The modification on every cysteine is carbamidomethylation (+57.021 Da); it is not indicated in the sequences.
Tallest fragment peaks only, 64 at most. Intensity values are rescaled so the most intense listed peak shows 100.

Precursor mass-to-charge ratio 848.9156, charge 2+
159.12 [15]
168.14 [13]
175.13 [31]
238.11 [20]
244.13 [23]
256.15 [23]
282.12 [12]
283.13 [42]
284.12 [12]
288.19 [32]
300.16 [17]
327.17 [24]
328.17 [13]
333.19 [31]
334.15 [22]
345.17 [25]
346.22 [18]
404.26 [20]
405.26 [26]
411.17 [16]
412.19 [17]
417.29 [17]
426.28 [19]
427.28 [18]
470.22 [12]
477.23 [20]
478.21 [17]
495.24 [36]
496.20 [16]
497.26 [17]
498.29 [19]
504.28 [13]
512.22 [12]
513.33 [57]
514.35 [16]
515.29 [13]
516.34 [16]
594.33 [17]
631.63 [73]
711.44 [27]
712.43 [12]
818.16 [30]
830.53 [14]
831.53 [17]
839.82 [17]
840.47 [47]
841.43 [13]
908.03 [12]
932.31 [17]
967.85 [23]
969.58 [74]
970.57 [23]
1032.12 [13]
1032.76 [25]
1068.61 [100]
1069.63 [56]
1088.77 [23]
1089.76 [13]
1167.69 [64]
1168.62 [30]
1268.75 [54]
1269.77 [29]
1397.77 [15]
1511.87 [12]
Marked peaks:
168.14	b2-H2O
175.13	y1
282.12	b3-H2O
283.13	b3-NH3
288.19	y2
300.16	b3
411.17	b4-H2O
412.19	b4-NH3
417.29	y3
512.22	b5-H2O
513.33	b5-NH3
514.35	b5-NH3 M+1
711.44	y5
712.43	y5 M+1
839.82	p-H2O²⁺
969.58	y7
970.57	y7 M+1
1068.61	y8
1069.63	y8 M+1
1167.69	y9
1168.62	y9 M+1
1268.75	y10
1269.77	y10 M+1
1397.77	y11
1511.87	y12
Likeliest peptide: QGNETVVEEFFELR, probability 99%
Precursor mass error: +3.7 ppm | Explained intensity: 49% | Cleavages seen: 10 of 13 | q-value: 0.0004 | Protein's organism: Trypanosoma brucei | Residues whose order the peaks leave open: Q1-G2

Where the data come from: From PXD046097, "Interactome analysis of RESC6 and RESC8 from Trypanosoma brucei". The sample derives from Trypanosoma brucei. Sample conditions: strain: procyclic form 29-13; material: mitochondrial extract; extract: streptavidin pulldown of biotinylated proteins; genotype: parental (no TurboID). The protein sample was treated with trypsin for digestion. Spectra were recorded on Orbitrap Fusion Lumos using HCD fragmentation. Fragments were measured at unit resolution, so match them within 0.5 m/z.